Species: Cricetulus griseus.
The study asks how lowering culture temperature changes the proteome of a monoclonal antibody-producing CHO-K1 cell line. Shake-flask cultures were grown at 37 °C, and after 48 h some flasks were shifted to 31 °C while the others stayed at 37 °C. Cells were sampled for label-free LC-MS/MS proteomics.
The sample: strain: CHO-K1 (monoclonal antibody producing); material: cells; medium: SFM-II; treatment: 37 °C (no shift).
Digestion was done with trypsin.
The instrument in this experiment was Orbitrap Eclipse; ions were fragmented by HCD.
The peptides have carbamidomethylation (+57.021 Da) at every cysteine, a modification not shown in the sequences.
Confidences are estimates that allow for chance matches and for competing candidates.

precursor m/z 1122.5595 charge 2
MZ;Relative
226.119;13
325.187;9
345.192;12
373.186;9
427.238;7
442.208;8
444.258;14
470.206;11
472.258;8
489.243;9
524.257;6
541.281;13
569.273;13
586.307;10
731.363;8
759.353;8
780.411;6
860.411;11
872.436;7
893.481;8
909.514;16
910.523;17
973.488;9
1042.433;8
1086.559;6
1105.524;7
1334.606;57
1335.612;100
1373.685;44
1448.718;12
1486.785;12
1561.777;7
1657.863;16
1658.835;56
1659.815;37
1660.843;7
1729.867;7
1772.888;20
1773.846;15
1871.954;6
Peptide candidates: {"GPAFVNPLIPEN[+0.9840]AEEEELFK": 0.70}
Neutral mass: 2243.104 Da
Peak labels: b(3)+ at 226.12; b(4)+ at 373.19; b(5)+ at 472.26; b(6)-NH3+ at 569.27; b(6)+ at 586.31; b(9)+ at 909.51; b(9)+ M+1 at 910.52; y(11)+ at 1335.61; y(12)+ at 1448.72; y(13)+ at 1561.78; y(14)+ at 1658.84; y(15)+ at 1772.89; y(16)+ at 1871.95